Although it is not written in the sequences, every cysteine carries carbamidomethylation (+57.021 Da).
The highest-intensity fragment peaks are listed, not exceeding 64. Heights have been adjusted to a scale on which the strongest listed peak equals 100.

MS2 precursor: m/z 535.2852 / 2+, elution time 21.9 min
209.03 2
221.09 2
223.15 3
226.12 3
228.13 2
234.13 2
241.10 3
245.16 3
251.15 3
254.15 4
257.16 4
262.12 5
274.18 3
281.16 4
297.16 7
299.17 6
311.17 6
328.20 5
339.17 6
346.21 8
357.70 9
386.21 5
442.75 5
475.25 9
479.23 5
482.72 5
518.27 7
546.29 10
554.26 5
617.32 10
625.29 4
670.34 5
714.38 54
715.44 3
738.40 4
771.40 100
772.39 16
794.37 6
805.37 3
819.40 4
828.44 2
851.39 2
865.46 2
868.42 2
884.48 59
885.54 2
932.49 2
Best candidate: GQLGPAAEQAK, probability 99%
PTMs: none
Elemental formula: C45H76N14O16
Precursor mass error: -0.5 ppm
Explained intensity: 71%
Backbone bonds with an ion: 7 of 10
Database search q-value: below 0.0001
Taxon: Oncorhynchus mykiss
Peak identities: 346.21 y3 +QAK, 475.25 y4 +E, 546.29 y5 +A, 617.32 y6 +A, 714.38 y7 +P, 357.70 y7 2+, 771.40 y8 +G, 386.21 y8 2+, 884.48 y9 +L, 442.75 y9 2+, 299.17 b3 +GQL, 328.20 y3-H2O, 281.16 b3-H2O, 339.17 b4-NH3, 226.12 internal GPA

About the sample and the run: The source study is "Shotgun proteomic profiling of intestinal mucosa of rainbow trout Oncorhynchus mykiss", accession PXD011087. The analysed material came from Oncorhynchus mykiss. Recorded for this sample: material: posterior intestinal mucosa; treatment: mock exposure (sterile tryptic soya broth); time: 3 days post exposure; extract: FASP tryptic digest. Digestion protease: trypsin. What were the spectra measured on? TripleTOF 5600.